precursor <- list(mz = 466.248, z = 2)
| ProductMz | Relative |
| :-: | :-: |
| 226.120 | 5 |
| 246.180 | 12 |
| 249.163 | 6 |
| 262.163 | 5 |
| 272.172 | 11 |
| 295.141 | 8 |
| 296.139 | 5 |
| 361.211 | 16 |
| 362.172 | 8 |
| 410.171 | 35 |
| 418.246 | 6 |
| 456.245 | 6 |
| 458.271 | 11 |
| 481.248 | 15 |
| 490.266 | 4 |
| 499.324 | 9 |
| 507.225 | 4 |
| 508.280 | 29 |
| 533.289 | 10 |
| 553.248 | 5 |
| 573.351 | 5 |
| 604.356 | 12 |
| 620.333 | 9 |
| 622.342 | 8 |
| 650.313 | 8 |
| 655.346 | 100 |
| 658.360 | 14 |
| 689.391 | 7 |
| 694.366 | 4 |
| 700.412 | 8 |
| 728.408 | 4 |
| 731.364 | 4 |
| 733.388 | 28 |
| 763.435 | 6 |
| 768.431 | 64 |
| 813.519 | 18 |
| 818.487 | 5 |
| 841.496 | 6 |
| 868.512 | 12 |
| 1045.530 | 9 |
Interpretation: YLFFDVK
How sure: very strong
Alternative assignments: none
Chemical formula: C48H66N8O11; Calculated monoisotopic mass: 930.4851 Da; Intensity explained: 51%; Backbone bonds with an ion: 5 of 6; Neutral mass: 930.481 Da; Specificity: one end was not made by the enzyme; Residues the ladder does not order: V6-K7
Matched peaks:
655.346,y(5)
768.431,y(6)
410.171,FFD internal
508.280,y(4)
361.211,y(3)
246.180,y(2)
362.172,FDV internal
249.163,a(2)
490.266,y(4)-H2O

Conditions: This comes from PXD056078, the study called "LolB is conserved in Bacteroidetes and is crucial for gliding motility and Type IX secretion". This one is from Flavobacterium johnsoniae. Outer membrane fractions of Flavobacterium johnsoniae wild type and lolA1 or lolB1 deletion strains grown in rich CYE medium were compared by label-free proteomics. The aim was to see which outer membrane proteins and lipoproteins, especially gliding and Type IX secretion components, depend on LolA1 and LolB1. Cleaved with trypsin. Spectra from timsTOF Pro.